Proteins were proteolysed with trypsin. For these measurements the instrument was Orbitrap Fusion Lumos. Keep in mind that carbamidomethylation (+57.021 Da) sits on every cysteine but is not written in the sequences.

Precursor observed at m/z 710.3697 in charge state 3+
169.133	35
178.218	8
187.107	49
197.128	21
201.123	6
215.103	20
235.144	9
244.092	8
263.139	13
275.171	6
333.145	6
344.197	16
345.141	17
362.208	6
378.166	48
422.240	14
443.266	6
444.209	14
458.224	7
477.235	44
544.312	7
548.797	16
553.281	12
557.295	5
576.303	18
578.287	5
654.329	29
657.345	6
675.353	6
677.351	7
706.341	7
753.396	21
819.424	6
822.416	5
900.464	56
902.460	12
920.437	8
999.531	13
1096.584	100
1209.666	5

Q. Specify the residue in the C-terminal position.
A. Lysine (K).

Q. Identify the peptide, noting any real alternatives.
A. DVYVVTDQIPVFVTMFQK
Probability: 99%
Other contenders: none

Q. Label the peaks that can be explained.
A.
m/z 169.13: PV-CO internal
m/z 187.11: a2+
m/z 197.13: PV internal
m/z 201.12: VT internal
m/z 215.10: b2+
m/z 235.14: VY-CO internal
m/z 244.09: DQ internal
m/z 263.14: VY internal
m/z 275.17: y2+
m/z 344.20: PVF internal
m/z 345.14: TDQ internal
m/z 362.21: VYV internal
m/z 378.17: b3+
m/z 422.24: y3+
m/z 443.27: PVFV internal
m/z 444.21: VTDQ internal
m/z 458.22: TDQI internal
m/z 477.24: b4+
m/z 544.31: PVFVT internal
m/z 548.80: y9++
m/z 553.28: y4+
m/z 576.30: b5+
m/z 654.33: y5+
m/z 675.35: PVFVTM internal
m/z 677.35: b6+
m/z 753.40: y6+
m/z 900.46: y7+
m/z 920.44: b8+
m/z 999.53: y8+
m/z 1096.58: y9+
m/z 1209.67: y10+

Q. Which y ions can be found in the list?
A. y2, y3, y4, y5, y6, y7, y8, y9 and y10.

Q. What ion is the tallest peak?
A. The peak at m/z 1096.584 comes from y9+, that is, the last 9 residues (PVFVTMFQK), charge 1+.

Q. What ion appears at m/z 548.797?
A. The annotation at m/z 548.797 is y9++, which stands for the last 9 residues (PVFVTMFQK), charge 2+.

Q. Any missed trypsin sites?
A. It has none.